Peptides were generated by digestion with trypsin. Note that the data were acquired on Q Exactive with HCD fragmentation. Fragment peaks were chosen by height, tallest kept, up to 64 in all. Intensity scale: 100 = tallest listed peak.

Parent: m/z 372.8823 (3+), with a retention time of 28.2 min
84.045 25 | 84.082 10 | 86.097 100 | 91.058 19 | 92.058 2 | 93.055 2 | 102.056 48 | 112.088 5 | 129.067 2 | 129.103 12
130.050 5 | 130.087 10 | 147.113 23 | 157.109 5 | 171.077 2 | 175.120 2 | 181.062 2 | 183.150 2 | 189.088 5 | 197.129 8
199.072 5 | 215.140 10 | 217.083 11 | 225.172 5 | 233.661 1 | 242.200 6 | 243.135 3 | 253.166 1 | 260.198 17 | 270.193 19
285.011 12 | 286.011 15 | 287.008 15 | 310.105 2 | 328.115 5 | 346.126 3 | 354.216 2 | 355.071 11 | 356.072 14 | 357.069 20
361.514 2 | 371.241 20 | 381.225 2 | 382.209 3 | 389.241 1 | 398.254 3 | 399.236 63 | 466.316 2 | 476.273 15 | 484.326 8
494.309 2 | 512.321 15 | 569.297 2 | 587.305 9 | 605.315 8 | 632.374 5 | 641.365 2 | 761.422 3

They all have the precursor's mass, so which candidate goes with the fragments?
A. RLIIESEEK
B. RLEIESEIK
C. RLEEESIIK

B - RLEIESEIK. How many b and y ions does each candidate match? 2 for A, 9 for B and 4 for C.

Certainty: 99%
Peaks accounted for: 147.113 y1+; 260.198 y2+; 389.241 y3+; 476.273 y4+; 605.315 y5+; 270.193 b2+; 399.236 b3+; 512.321 b4+; 641.365 b5+; 129.103 y1-H2O+; 130.087 y1-NH3+; 587.305 y5-H2O+; 253.166 b2-NH3+; 381.225 b3-H2O+; 382.209 b3-NH3+; 494.309 b4-H2O+; 242.200 a2+; 371.241 a3+; 484.326 a4+; 189.088 internal ES-CO; 199.072 internal ES-H2O; 215.140 internal LE-CO; 217.083 internal ES; 243.135 internal LE; 328.115 internal ESE-H2O; 346.126 internal ESE; 84.045 immonium E-H2O; 84.082 immonium K-NH3; 86.097 immonium L/I; 102.056 immonium E; 112.088 immonium R-NH3